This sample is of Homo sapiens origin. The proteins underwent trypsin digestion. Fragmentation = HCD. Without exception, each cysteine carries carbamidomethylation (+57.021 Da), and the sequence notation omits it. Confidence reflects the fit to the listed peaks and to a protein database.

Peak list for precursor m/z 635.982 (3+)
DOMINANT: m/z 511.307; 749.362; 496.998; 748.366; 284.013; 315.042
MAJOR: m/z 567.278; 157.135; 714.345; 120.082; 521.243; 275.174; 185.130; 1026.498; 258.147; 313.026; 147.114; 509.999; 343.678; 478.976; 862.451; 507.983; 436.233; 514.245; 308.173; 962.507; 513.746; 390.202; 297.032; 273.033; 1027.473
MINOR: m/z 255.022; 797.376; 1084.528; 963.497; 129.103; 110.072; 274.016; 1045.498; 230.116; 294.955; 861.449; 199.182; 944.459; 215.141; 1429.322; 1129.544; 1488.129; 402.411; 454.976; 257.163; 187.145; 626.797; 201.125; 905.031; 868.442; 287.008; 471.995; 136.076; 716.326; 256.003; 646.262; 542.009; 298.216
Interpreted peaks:
y1 +K 147.114
y2 +Q 275.174
y3 +D 390.202
y4 +M 521.243
y6 +LN[+0.9840] 749.362
y7 +L 862.451
y8 +T 963.497
b3 +VAH 308.173
b4 +Q 436.233
b5 +M 567.278
b6 +F 714.345
y1-H2O 129.103
y2-H2O 257.163
y2-NH3 258.147
b7-H2O 797.376
b9-H2O 1026.498
b9-NH3 1027.473
b9-H2O(2+) 513.746
b9-NH3(2+) 514.245
H immonium 110.072
F immonium 120.082
First choice: VAHQMFTQTLLN[+0.9840]MDQK
Posterior probability: 65%
Alternative assignments: VAHQMFTQ[+0.9840]TLLNMDQK, 30%
These differ only in where the modification sits.
Protein match: Caspase-5 (CASP5, P51878) | Taxon: Homo sapiens | Observed mass: 1904.924 Da